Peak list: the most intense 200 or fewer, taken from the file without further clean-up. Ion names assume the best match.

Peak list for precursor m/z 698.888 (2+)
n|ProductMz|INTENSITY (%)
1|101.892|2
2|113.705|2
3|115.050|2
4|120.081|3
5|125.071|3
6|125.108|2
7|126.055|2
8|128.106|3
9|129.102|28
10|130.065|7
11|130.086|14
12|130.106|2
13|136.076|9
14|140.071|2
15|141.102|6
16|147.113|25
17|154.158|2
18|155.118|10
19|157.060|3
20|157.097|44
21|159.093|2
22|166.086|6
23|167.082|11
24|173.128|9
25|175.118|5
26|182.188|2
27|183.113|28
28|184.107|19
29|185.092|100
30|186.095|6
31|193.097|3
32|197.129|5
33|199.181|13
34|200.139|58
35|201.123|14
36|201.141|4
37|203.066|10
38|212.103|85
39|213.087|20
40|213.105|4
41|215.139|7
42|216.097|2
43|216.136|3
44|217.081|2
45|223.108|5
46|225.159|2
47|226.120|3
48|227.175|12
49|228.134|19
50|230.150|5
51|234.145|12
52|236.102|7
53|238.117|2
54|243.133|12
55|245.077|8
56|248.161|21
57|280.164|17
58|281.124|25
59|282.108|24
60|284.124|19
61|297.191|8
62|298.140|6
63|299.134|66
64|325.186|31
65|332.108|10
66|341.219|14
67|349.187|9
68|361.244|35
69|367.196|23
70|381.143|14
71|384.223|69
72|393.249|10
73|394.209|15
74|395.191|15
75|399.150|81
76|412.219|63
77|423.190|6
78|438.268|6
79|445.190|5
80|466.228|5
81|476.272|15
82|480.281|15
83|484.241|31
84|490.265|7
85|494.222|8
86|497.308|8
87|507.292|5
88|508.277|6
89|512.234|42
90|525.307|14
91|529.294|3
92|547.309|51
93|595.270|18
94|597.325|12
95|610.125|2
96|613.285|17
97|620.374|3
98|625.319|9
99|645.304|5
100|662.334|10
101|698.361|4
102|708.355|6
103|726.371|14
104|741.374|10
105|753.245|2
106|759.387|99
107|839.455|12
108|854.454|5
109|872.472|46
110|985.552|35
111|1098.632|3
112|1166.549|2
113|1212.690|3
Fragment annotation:
147.113  y1
248.161  y2
361.244  y3
476.272  y4
547.309  y5
662.334  y6
759.387  y7
872.472  y8
985.552  y9
1098.632  y10
1212.690  y11
185.092  b2
299.134  b3
412.219  b4
525.307  b5
129.102  y1-H2O
130.086  y1-NH3
230.150  y2-H2O
529.294  y5-H2O
645.304  y6-NH3
741.374  y7-H2O
854.454  y8-H2O
167.082  b2-H2O
281.124  b3-H2O
282.108  b3-NH3
394.209  b4-H2O
395.191  b4-NH3
507.292  b5-H2O
508.277  b5-NH3
620.374  b6-H2O
157.097  a2
384.223  a4
497.308  a5
184.107  int(PN-CO)
197.129  int(LT-H2O)
199.181  int(II-CO)
200.139  int(NI-CO)
212.103  int(PN)
213.087  int(PD)
215.139  int(LT)
227.175  int(II)
228.134  int(NI)
284.124  int(PDA)
325.186  int(PNI)
341.219  int(NII)
399.150  int(PDAD)
438.268  int(PNII)
512.234  int(PDADL)
613.285  int(PDADLT)
130.106  y1-H2O iso1
186.095  b2 iso1
201.141  int(NI-CO) iso1
213.105  int(PN) iso1
Top candidate: SPNIILPDADLTK (0.99)
PTMs: none
Chemical formula: C62H105N15O21
Matched intensity: 75%
Bond coverage: 11 of 12
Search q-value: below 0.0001
Organism: Priestia megaterium

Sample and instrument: Sample from Priestia megaterium NBRC 15308 = ATCC 14581. Recorded for this sample: strain: NBRC 15308 (ATCC 14581). Cleaved with trypsin. Instrument used: Q Exactive.